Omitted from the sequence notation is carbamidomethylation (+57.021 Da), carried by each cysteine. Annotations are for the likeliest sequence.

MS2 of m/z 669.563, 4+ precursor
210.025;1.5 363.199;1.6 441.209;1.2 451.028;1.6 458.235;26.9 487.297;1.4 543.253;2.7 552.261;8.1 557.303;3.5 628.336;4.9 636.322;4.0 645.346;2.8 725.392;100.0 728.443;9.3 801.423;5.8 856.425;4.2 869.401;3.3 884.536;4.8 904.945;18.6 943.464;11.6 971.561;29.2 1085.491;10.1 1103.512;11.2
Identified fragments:
y4: 458.235
y5 +V: 557.303
y6 +A: 628.336
y7 +P: 725.392
y7++: 363.199
y8 +M: 856.425
y9 +S: 943.464
b11: 1103.512
b11++: 552.261
y4-NH3: 441.209
b11-H2O: 1085.491
b11-H2O++: 543.253
Ranking:
1) ATHYSLGTGNTIANGNCSMPAVPADR (strong)
Monoisotopic mass: 2674.2228 Da; Matched intensity: 69%; Cleavages seen: 7 of 25; Protein match: Secreted protein containg a cellulose-binding domain and an expansin domain (CMN_00144, A0AAI8ZFS2); Position in protein: 165-190; Observed mass: 2674.223 Da; Stretches of unproven order: A1-T11, I12-C17, P23-R26

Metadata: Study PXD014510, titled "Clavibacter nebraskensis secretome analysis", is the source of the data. The sample was prepared from Clavibacter nebraskensis NCPPB 2581. Recorded for this sample: material: bacterial secretome; strain: DOAB232 (weakly aggressive); medium: tomato xylem sap (non-host). The proteins underwent trypsin digestion. Instrument of acquisition: Q Exactive.